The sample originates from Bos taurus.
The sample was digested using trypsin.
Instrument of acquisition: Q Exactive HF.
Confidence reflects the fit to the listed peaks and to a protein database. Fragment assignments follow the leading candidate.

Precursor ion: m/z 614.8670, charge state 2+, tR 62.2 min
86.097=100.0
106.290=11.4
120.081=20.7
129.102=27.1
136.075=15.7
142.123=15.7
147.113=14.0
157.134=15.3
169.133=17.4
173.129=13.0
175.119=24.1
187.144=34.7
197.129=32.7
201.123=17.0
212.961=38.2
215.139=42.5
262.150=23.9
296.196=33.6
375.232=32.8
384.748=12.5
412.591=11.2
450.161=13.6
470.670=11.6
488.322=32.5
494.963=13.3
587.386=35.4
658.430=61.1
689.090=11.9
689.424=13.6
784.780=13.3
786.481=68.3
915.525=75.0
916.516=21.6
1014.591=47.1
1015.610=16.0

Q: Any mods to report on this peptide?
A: No reportable modification.

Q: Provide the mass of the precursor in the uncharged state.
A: The expression (m/z − 1.00728) × 2 evaluates to 1227.719 Da.

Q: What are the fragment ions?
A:
| m/z | ion |
|---|---|
| 86.097 | immonium L/I |
| 173.129 | int TV-CO |
| 175.119 | y1 |
| 187.144 | a2 |
| 197.129 | b2-H2O |
| 201.123 | int TV |
| 215.139 | b2 |
| 262.150 | y2 |
| 296.196 | b3-H2O |
| 375.232 | y3 |
| 488.322 | y4 |
| 587.386 | y5 |
| 658.430 | y6 |
| 786.481 | y7 |
| 915.525 | y8 |
| 1014.591 | y9 |

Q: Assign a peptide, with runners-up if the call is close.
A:
#1 LTVEQAVLLSR (99%)

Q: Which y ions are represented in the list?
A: y1, y2, y3, y4, y5, y6, y7, y8 and y9.